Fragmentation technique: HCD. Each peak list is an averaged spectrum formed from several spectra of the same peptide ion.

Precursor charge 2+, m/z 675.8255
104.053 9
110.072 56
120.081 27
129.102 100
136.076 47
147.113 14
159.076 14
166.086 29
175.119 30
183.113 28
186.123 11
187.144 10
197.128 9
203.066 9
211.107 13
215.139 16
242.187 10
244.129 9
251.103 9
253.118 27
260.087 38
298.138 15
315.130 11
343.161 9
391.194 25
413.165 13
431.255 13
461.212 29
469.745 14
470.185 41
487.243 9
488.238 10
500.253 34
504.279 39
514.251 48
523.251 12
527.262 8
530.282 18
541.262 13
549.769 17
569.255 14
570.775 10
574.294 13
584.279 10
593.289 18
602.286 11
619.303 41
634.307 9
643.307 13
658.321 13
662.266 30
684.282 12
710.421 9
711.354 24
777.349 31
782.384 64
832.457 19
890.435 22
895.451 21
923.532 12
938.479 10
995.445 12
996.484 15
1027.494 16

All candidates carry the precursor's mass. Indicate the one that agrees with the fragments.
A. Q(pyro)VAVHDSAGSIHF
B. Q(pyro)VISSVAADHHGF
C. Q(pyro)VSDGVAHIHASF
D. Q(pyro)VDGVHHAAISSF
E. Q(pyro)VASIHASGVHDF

Q(pyro)VSDGVAHIHASF, listed as C.

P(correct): 99%
Fragment ions: H immonium = 110.072, F immonium = 120.081, int AS = 159.076, y1 = 166.086, a2 = 183.113, int SD = 203.066, b2 = 211.107, y2 = 253.118, int SDG = 260.087, b3 = 298.138, int DGVA = 343.161, b4 = 413.165, y4 = 461.212, y9^2 = 469.745, b5 = 470.185, b10^2 = 514.251, y10^2 = 527.262, b11-NH3^2 = 541.262, b11^2 = 549.769, b6 = 569.255, y11^2 = 570.775, y5 = 574.294, b12-H2O^2 = 584.279, b12^2 = 593.289, y6 = 711.354, b8 = 777.349, y7 = 782.384, b9 = 890.435, y9 = 938.479, b10 = 1027.494